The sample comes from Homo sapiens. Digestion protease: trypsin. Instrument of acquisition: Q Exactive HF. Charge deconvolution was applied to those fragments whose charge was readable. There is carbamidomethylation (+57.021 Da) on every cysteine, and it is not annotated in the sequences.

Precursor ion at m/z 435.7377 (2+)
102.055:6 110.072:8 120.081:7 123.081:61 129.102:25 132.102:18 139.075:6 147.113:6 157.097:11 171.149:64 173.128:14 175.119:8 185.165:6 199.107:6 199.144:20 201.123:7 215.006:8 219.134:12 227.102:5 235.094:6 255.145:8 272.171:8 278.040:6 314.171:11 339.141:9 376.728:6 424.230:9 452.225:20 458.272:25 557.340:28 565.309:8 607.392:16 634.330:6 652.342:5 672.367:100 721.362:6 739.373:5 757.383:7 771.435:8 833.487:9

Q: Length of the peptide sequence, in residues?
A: It has 8 residues.

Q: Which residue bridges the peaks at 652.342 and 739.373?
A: The gap is 87.031, which matches serine (S), residue mass 87.032.

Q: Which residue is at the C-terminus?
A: Leucine or isoleucine, L/I.

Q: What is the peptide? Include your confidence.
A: LSNHISSL
Estimated confidence: 99%

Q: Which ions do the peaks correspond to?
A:
H immonium 110.072
y1+ 132.102
a2+ 173.128
b2+ 201.123
y2+ 219.134
a4+ 424.230
b4+ 452.225
b5+ 565.309
b6-H2O+ 634.330
b6+ 652.342
b7-H2O+ 721.362
b7+ 739.373
y7+ 757.383